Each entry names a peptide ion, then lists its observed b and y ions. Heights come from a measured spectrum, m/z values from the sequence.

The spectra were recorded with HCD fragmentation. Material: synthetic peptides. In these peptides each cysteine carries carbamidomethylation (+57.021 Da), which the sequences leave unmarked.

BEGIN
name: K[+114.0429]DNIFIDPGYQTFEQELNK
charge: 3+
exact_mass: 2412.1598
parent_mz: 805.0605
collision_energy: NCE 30
Product m/z;RA;assignment
147.113;32;y1
261.156;85;y2
358.172;27;b2
374.240;42;y3
472.215;29;b3
480.743;3;b7^2+
503.282;37;y4
504.753;2;y8^2+
557.780;3;b9^2+
585.299;100;b4
631.341;39;y5
639.312;3;b10^2+
703.341;6;b11^2+
727.352;50;y12^2+
732.367;65;b5
760.384;63;y6
784.865;5;y13^2+
845.452;46;b6
907.452;65;y7
960.479;60;b7
1008.500;78;y8
1114.553;32;b9
1136.558;35;y9
1277.616;11;b10
1299.622;6;y10
1356.643;7;y11
1453.696;6;y12
END

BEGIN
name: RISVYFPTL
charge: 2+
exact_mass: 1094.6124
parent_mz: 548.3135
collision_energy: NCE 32
Product m/z;RA;assignment
132.102;5;y1
233.150;9;y2
310.182;1;b5^2+
330.202;27;y3
456.293;9;b4
477.271;2;y4
619.356;48;b5
766.425;100;b6
964.525;6;b8
END

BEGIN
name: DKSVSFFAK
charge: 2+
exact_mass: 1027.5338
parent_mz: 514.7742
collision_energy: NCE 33
Product m/z;RA;assignment
147.113;22;y1
218.150;20;y2
244.129;24;b2
331.161;9;b3
365.218;19;y3
393.213;2;y7^2+
430.230;3;b4
457.261;14;y8^2+
512.287;12;y4
599.319;33;y5
664.330;3;b6
698.387;28;y6
785.419;100;y7
811.398;2;b7
882.436;2;b8
END